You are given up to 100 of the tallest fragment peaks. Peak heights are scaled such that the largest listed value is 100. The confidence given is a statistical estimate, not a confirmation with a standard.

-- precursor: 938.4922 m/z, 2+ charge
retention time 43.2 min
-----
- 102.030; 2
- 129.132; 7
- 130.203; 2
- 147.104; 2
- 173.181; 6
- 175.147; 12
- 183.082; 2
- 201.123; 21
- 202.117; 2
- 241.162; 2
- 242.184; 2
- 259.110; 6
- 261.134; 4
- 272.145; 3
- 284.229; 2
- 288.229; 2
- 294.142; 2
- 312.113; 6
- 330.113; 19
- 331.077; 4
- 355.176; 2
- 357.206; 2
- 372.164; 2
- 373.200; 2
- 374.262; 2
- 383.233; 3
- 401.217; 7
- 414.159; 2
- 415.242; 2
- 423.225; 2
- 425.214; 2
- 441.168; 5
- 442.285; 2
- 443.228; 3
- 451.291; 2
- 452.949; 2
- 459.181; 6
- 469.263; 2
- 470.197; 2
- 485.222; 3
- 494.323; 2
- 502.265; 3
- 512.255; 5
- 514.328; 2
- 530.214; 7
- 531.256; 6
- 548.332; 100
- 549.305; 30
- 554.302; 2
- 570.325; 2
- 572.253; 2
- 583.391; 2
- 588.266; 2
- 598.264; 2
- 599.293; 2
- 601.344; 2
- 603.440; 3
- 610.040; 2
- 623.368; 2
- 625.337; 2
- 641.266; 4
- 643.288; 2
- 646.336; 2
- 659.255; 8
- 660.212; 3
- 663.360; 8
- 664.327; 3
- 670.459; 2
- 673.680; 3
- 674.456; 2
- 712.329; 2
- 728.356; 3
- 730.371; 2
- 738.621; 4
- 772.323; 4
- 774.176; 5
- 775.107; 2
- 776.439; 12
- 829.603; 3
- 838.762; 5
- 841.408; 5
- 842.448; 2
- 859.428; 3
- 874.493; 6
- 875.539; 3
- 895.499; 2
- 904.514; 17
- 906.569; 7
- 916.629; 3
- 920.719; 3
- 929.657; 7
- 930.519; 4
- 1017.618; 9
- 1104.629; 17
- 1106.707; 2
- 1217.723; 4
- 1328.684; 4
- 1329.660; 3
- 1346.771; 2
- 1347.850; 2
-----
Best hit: AEEAEELSIKLDPYIR - highly likely
PTMs: none
Share of listed intensity explained: 17%
Bonds covered: 7 of 15
Residues the ladder does not order: A1-E5, L11-D12, P13-R16
Peak labels:
m/z 312.11: b3-H2O
m/z 530.21: b5
m/z 659.26: b6
m/z 772.32: b7
m/z 776.44: y6
m/z 904.51: y7
m/z 1017.62: y8
m/z 1104.63: y9
m/z 1217.72: y10
m/z 1328.68: b12
m/z 1346.77: y11

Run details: Conditions of this sample: run type: standard. Fragmentation: HCD. Source: synthetic peptides.